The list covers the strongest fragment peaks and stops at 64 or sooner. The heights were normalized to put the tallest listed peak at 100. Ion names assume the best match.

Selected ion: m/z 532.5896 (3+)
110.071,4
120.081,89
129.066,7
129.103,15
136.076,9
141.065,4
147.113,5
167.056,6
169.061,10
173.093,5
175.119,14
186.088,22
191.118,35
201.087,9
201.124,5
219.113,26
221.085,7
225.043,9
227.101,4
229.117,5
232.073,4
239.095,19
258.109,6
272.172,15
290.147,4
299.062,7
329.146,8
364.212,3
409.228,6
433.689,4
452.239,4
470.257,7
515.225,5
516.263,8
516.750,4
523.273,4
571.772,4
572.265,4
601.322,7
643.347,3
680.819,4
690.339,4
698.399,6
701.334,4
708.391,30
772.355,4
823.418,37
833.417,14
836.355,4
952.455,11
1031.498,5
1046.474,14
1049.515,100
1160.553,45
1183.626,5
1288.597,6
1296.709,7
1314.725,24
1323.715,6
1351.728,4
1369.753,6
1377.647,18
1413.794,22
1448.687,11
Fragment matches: 175.119 (y1), 272.172 (y2), 409.228 (y3), 523.273 (y4), 708.391 (y6), 823.418 (y7), 952.455 (y8), 1049.515 (y9), 1377.647 (y12), 1448.687 (y13), 219.113 (b2), 290.147 (b3), 1031.498 (y9-H2O), 516.750 (y9-NH3++), 1160.553 (y10-NH3), 1288.597 (y11-H2O), 680.819 (y12-NH3++), 191.118 (a2), 173.093 (AE-CO internal), 201.087 (AE internal), 227.101 (PE internal), 258.109 (EQ internal), 329.146 (AEQ internal), 110.071 (immonium H), 120.081 (immonium F)
Likeliest peptide: FAAEQPEN[Deamidated]GKNHPR
Posterior probability: 99%
Modified residues: deamidation on N8
Intensity explained: 62%
Bonds covered: 11 of 13
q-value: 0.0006
Observed mass: 1594.747 Da
Residues whose order the peaks leave open: E4-Q5, G9-K10

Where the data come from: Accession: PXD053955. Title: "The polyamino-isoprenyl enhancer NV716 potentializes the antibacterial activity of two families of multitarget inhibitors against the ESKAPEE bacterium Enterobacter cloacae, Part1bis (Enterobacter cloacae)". Organism: Enterobacter cloacae. Sample conditions: strain: ATCC 23355; material: cell lysate; extract: streptavidin enrichment of click-labelled proteins. Peptides were produced with trypsin as the protease. The instrument used was Q Exactive Plus. Fragment peaks have been charge-reduced to 1+ wherever their charge could be determined.